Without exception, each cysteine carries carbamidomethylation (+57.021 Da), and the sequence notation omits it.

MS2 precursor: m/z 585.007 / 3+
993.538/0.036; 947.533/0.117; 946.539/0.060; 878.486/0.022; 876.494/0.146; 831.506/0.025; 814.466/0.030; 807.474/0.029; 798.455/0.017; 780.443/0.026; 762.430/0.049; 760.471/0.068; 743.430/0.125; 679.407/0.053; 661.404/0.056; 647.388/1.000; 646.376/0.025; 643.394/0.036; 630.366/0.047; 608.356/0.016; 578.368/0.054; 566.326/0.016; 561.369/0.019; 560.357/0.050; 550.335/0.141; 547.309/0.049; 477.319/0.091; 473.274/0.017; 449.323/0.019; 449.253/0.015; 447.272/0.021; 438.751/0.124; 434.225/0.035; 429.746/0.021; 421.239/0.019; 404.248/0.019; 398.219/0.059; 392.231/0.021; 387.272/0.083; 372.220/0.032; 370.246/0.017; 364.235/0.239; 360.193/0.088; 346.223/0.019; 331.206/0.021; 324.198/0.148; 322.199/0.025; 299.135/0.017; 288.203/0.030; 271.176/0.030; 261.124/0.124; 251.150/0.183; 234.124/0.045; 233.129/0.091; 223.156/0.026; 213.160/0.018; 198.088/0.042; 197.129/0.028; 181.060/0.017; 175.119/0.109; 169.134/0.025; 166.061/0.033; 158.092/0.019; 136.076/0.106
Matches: {"IHLITTQS(fo)AIPYVLR": 0.90}
Modifications: formylation on S8
Order not fixed by the main ion series: T6-Q7
Peak assignments: y5 647.39; b3 364.24; b2 251.15; y5(2+) 324.20; y4 550.34; int. PY 261.12; y1 175.12; imm Y 136.08; b4 477.32; int. PY-CO 233.13; int. PYV 360.19; y3 387.27; y6 760.47; y8 946.54; b6-H2O 661.40; b5 578.37; b5-H2O 560.36; y14(3+) 547.31; y5-NH3 630.37; b9 993.54; y2 288.20; y2-NH3 271.18; b7 807.47; a2 223.16; y7 831.51; b6-H2O(2+) 331.21; a4 449.32; y1-NH3 158.09; b3-H2O 346.22; int. VL 213.16; y3-NH3 370.25; int. IPYV 473.27

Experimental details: Taxonomy: Sus scrofa domesticus. Experimental condition: material: decellularized heart extracellular matrix hydrogel. Digest: trypsin. For these measurements the instrument was Q Exactive HF and fragmentation was done by HCD.